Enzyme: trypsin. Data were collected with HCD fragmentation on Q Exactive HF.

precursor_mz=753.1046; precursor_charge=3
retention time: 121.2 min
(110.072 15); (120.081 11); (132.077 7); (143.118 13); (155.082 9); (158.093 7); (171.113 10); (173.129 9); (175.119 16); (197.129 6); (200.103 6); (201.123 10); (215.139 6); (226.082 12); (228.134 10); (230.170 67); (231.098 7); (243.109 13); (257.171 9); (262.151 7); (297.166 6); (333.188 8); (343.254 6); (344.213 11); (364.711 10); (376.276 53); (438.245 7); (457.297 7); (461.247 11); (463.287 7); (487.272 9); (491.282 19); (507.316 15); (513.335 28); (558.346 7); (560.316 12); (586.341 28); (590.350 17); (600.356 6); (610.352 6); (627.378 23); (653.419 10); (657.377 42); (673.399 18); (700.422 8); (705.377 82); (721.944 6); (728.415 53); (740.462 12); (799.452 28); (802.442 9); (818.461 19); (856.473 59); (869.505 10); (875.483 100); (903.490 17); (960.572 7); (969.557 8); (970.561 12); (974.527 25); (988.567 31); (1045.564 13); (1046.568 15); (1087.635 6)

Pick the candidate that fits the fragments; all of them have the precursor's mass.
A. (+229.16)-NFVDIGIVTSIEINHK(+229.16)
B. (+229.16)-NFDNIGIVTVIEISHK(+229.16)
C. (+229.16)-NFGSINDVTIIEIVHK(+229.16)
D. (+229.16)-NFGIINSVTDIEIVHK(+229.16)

A, sequence (+229.16)-NFVDIGIVTSIEINHK(+229.16). Match counts for b and y ions: 14 for A, 6 for B, 5 for C and 5 for D.

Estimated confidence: 99%
Peak labels:
| m/z | ion |
|---|---|
| 376.28 | y1 |
| 513.34 | y2 |
| 257.17 | y2²⁺ |
| 627.38 | y3 |
| 740.46 | y4 |
| 869.51 | y5 |
| 344.21 | b1 |
| 491.28 | b2 |
| 590.35 | b3 |
| 705.38 | b4 |
| 818.46 | b5 |
| 875.48 | b6 |
| 988.57 | b7 |
| 1087.64 | b8 |
| 610.35 | y3-NH3 |
| 970.56 | b7-H2O |
| 463.29 | a2 |
| 960.57 | a7 |
| 143.12 | int. IG-CO |
| 171.11 | int. IG |
| 173.13 | int. VT-CO |
| 201.12 | int. VT |
| 228.13 | int. IN |
| 110.07 | Imm-H |
| 120.08 | Imm-F |
| 230.17 | tag ion |
Likely also present: (+229.16)-LNEAAAGLNQAATELVQASR/3 at m/z 752.75, with y1 175.12, y2 262.15, y3 333.19, b2 457.30, y4 461.25, y5 560.32, b3 586.34, b4 657.38, y6 673.40, b5 728.42, b6 799.45, y7 802.44, b7 856.47, y8 903.49, b8 969.56, y9 974.53, y10 1045.56